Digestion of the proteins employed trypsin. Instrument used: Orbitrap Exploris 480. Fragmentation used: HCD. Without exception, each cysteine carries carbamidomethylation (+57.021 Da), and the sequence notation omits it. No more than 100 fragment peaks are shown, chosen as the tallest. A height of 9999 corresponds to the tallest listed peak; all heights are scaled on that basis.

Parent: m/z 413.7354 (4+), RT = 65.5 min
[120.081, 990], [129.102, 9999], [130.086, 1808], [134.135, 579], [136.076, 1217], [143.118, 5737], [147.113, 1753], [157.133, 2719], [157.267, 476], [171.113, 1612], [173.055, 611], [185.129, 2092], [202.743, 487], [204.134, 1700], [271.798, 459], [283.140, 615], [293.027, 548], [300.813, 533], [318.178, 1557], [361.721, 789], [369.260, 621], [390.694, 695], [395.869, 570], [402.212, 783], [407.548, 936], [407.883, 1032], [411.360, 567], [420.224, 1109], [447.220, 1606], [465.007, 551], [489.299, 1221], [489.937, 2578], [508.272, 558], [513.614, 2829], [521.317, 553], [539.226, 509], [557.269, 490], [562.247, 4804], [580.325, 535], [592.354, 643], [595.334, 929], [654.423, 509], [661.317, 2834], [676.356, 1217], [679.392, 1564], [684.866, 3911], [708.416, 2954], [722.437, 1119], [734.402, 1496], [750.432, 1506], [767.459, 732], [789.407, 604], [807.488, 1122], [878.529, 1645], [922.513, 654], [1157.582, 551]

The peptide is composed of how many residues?
Number of residues: 14.

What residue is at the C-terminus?
Lysine, K.

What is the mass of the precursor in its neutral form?
The calculation (m/z − 1.00728) × 4 returns 1650.912 Da.

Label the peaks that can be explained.
147.113,y1 +K
204.134,y2 +G
318.178,y3 +N
447.220,y4 +E
562.247,y5 +D
661.317,y6 +V
789.407,y7 +K
684.866,y11^2+
734.402,y12^2+ +V
489.937,y12^3+
513.614,y13^3+ +A
185.129,b2 +LA
129.102,y1-18
130.086,y1-17
676.356,y11-17^2+
157.133,a2
143.118,internal-AV-28
171.113,internal-AV
369.260,internal-VLR
580.325,internal-LRFY
595.334,internal-RFYK
120.081,immonium F
136.076,immonium Y

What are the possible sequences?
LAVLRFYKVDENGK
Probability: 99%

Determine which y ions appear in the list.
y1, y2, y3, y4, y5, y6, y7, y11, y12 and y13.

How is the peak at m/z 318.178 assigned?
m/z 318.178 is labelled y3, which refers to the last 3 residues (NGK), charge 1+.

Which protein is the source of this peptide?
Ubiquitin-ribosomal protein eS31 fusion protein (LOC113500265, A0A7E5W8H3), residues 100 to 113; number of other genes with the same peptide: 1.